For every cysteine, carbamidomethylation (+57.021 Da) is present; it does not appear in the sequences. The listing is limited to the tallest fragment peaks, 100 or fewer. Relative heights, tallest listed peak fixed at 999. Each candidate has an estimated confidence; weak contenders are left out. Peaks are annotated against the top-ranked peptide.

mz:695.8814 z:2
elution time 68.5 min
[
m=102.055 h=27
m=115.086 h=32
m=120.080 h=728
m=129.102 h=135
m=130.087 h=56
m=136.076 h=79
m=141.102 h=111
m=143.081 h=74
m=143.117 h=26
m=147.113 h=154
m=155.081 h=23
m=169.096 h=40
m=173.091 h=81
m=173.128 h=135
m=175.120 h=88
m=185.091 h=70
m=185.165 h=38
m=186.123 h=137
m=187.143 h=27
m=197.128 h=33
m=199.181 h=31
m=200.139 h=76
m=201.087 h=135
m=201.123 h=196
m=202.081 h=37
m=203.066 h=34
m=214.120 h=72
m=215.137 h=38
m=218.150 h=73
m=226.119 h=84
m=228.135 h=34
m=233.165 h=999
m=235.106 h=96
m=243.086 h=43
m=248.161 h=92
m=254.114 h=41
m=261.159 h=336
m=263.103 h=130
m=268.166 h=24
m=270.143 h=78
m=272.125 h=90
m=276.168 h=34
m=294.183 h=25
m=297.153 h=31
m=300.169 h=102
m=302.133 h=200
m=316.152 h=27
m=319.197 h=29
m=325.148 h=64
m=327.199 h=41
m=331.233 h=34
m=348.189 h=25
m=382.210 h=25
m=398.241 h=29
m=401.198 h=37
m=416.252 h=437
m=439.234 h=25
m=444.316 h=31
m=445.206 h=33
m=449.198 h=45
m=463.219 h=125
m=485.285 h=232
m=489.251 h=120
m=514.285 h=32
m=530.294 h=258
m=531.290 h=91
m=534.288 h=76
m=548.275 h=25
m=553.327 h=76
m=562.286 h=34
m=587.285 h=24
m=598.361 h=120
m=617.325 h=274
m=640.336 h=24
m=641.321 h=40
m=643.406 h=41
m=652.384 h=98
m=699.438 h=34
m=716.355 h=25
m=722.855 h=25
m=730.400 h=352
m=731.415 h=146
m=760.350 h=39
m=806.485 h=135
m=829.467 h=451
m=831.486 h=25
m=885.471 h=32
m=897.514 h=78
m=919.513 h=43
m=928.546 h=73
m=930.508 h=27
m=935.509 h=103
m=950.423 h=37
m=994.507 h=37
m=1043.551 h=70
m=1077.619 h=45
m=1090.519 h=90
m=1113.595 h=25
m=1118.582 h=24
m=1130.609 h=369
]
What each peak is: F immonium at 120.08; y(1)-H2O at 129.10; y(1)-NH3 at 130.09; int(PA-CO) at 141.10; y(1) at 147.11; int(AT-H2O) at 155.08; int(PA) at 169.10; int(AT) at 173.09; int(IS-CO) at 173.13; int(IS) at 201.12; int(SN) at 202.08; int(SD) at 203.07; a(2) at 233.17; y(2) at 248.16; b(2) at 261.16; int(PAT) at 270.14; int(SDV) at 302.13; int(ISD) at 316.15; y(3) at 319.20; b(3) at 348.19; y(4)-H2O at 398.24; y(4) at 416.25; b(4)-H2O at 445.21; b(4) at 463.22; y(5) at 530.29; a(5) at 534.29; b(5) at 562.29; y(6) at 617.33; y(7) at 730.40; y(8) at 829.47; y(9) at 928.55; y(11)-NH3 at 1113.60; y(11) at 1130.61
Sequence: FISDVVISNPATK
Assignment confidence: firm
Modified residues: none; Molecular formula: C63H103N15O20; Precursor error: -1.5 ppm; Explained intensity: 60%; Protein: eIF-2-alpha kinase activator GCN1 (GCN1, P33892); Stretches of unproven order: F1-I2

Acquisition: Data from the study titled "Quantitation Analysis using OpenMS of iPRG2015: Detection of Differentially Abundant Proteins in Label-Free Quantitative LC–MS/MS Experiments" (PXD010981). Biological source: Saccharomyces cerevisiae. Benchmark study testing how statistical analysis affects the detection of differentially abundant proteins in label-free LC-MS/MS. Four samples with a constant yeast tryptic digest background were spiked with six proteins at different known amounts, and each sample was analysed in three acquisitions. This project holds the OpenMS analysis exported to mzTab. The sample: strain: S288c (ATCC 204508); material: tryptic digest of whole cells with spiked-in protein digests; spike-in mixture: sample 1. Digestion enzyme: trypsin. For these measurements the instrument was Q Exactive and fragmentation was done by HCD.